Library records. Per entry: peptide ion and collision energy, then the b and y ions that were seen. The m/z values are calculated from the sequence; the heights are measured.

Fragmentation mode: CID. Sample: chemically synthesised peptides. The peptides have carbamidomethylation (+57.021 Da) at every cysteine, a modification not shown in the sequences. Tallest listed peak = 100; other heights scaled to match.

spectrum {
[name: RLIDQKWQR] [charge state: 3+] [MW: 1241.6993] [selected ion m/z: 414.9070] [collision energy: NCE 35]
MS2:
152.092 : 1 y2^2; 175.119 : 4 y1; 270.192 : 2 b2;
303.178 : 8 y2; 373.209 : 53 y5^2; 377.732 : 1 b6^2;
383.277 : 7 b3; 430.722 : 1 y6^2; 470.772 : 3 b7^2;
487.264 : 1 y7^2; 489.257 : 33 y3; 498.303 : 100 b4;
534.801 : 1 b8^2; 543.806 : 1 y8^2; 617.352 : 2 y4;
626.362 : 8 b5; 745.410 : 1 y5; 754.457 : 2 b6;
860.437 : 1 y6; 940.536 : 1 b7; 973.521 : 1 y7;
1086.605 : 1 y8
}

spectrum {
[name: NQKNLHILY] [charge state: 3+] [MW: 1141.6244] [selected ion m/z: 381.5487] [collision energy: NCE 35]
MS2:
182.081 : 41 y1; 186.106 : 1 b3^2; 243.109 : 5 b2;
243.127 : 5 b4^2; 273.158 : 1 y4^2; 295.165 : 4 y2;
299.669 : 3 b5^2; 329.700 : 1 y5^2; 368.198 : 4 b6^2;
371.204 : 2 b3; 386.721 : 1 y6^2; 408.249 : 4 y3;
424.741 : 19 b7^2; 450.769 : 14 y7^2; 481.283 : 100 b8^2;
485.247 : 2 b4; 545.308 : 2 y4; 598.331 : 3 b5;
658.392 : 1 y5; 735.390 : 1 b6; 772.435 : 1 y6;
848.474 : 1 b7
}

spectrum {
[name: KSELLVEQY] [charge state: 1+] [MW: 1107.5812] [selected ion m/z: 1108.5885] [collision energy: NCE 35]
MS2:
310.140 : 1 y2; 345.177 : 1 b3; 439.182 : 3 y3;
458.261 : 8 b4; 538.251 : 3 y4; 571.345 : 32 b5;
651.335 : 8 y5; 670.413 : 91 b6; 764.419 : 15 y6;
799.456 : 76 b7; 893.461 : 2 y7; 927.515 : 100 b8;
980.494 : 4 y8
}

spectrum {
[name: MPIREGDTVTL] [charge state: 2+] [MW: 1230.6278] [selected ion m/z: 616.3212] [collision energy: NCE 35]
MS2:
229.101 : 3 b2; 233.150 : 39 y2; 314.168 : 2 b5^2;
332.218 : 3 y3; 342.185 : 3 b3; 400.192 : 2 b7^2;
433.266 : 3 y4; 450.716 : 5 b8^2; 498.286 : 12 b4;
500.250 : 22 b9^2; 502.275 : 7 y9^2; 550.774 : 100 b10^2;
550.801 : 100 y10^2; 605.314 : 1 y6; 627.328 : 3 b5;
684.350 : 2 b6; 734.357 : 5 y7; 799.377 : 11 b7;
890.458 : 7 y8; 900.424 : 11 b8; 999.493 : 81 b9;
1003.542 : 3 y9; 1100.541 : 10 b10; 1100.595 : 10 y10
}

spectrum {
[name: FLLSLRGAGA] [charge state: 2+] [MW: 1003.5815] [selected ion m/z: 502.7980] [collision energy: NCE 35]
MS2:
147.076 : 3 y2; 216.122 : 1 y5^2; 218.114 : 1 y3;
261.160 : 57 b2; 275.135 : 5 y4; 316.180 : 2 y7^2;
372.722 : 28 y8^2; 374.244 : 23 b3; 394.245 : 1 b7^2;
429.264 : 1 y9^2; 429.763 : 7 b8^2; 431.236 : 32 y5;
458.274 : 80 b9^2; 461.276 : 4 b4; 544.320 : 13 y6;
574.360 : 4 b5; 631.352 : 67 y7; 730.461 : 12 b6;
744.436 : 100 y8; 787.482 : 3 b7; 858.520 : 16 b8;
915.541 : 2 b9
}

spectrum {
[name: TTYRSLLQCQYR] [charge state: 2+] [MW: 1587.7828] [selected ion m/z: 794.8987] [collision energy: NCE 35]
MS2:
338.182 : 9 y2; 366.166 : 1 b3; 418.237 : 2 b7^2;
434.211 : 2 y6^2; 466.241 : 11 y3; 482.267 : 2 b8^2;
490.753 : 2 y7^2; 522.267 : 23 b4; 534.269 : 1 y8^2;
562.282 : 3 b9^2; 609.299 : 23 b5; 612.319 : 9 y9^2;
626.271 : 43 y4; 626.311 : 43 b10^2; 693.851 : 7 y10^2;
707.843 : 2 b11^2; 722.383 : 22 b6; 744.375 : 9 y11^2;
754.330 : 54 y5; 835.467 : 43 b7; 867.414 : 55 y6;
963.526 : 58 b8; 980.498 : 40 y7; 1067.530 : 100 y8;
1123.556 : 14 b9; 1223.631 : 5 y9; 1251.615 : 20 b10;
1386.695 : 13 y10; 1414.678 : 24 b11; 1487.742 : 1 y11
}

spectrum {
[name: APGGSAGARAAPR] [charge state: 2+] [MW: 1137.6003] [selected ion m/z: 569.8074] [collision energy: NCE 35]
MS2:
169.097 : 4 b2; 175.119 : 14 y1; 226.119 : 7 b3;
272.172 : 30 y2; 283.140 : 12 b4; 321.196 : 1 y6^2;
343.209 : 11 y3; 349.706 : 5 y7^2; 370.172 : 7 b5;
385.225 : 22 y8^2; 398.707 : 7 b10^2; 414.246 : 52 y4;
428.741 : 12 y9^2; 434.225 : 1 b11^2; 441.209 : 7 b6;
457.252 : 22 y10^2; 482.752 : 16 b12^2; 485.762 : 100 y11^2;
498.231 : 13 b7; 534.289 : 47 y12^2; 641.384 : 3 y6;
698.406 : 17 y7; 725.369 : 22 b9; 769.443 : 9 y8;
796.406 : 38 b10; 856.475 : 4 y9; 867.443 : 71 b11;
913.496 : 1 y10; 964.496 : 35 b12; 970.518 : 8 y11
}

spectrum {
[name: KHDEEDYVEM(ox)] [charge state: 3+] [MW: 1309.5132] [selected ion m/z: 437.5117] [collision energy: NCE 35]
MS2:
166.053 : 22 y1; 191.098 : 1 b3^2; 255.619 : 1 b4^2;
266.161 : 1 b2; 295.096 : 8 y2; 320.140 : 1 b5^2;
377.654 : 3 b6^2; 381.188 : 2 b3; 394.164 : 1 y3;
459.185 : 12 b7^2; 508.720 : 58 b8^2; 557.228 : 1 y4;
573.241 : 100 b9^2; 591.716 : 1 y9^2; 639.273 : 1 b5;
672.255 : 1 y5; 754.300 : 1 b6; 801.297 : 1 y6;
917.364 : 5 b7; 1016.432 : 1 b8; 1045.367 : 1 y8
}